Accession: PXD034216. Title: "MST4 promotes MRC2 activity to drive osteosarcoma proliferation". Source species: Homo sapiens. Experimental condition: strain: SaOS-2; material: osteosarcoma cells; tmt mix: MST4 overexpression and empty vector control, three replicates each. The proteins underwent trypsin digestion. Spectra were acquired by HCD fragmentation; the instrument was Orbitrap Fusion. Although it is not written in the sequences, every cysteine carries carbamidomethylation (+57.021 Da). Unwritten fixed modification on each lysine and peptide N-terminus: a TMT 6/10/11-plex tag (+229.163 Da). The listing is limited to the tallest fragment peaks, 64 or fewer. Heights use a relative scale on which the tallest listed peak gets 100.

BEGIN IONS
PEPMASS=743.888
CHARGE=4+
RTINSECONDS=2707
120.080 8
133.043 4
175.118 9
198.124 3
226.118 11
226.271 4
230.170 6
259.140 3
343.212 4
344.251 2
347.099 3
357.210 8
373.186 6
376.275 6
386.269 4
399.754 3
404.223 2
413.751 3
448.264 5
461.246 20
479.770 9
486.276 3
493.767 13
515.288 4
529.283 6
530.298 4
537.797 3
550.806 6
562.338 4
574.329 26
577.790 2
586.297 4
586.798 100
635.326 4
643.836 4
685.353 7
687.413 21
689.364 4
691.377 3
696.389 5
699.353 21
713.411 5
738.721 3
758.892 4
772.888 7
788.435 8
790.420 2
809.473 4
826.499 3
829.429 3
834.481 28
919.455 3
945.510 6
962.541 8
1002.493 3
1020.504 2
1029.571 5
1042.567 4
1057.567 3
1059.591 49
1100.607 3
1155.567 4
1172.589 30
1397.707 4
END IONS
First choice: TETGATETVTPSEAPVLAAEPEADK (prob. 90%)
Bonds covered: 8 of 24; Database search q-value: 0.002; Protein: Thioredoxin domain-containing protein 5 (TXNDC5, Q8NBS9); Residues: 297-321; Protein's organism: Homo sapiens; Order taken from the database: T1-A5, V9-E20, A23-D24
Identified fragments:
intact tag	230.170
y1	376.275
y3	562.338
b5	689.364
y4	691.377
y5	788.435
b6	790.420
b7	919.455
b8-H2O	1002.493
b8	1020.504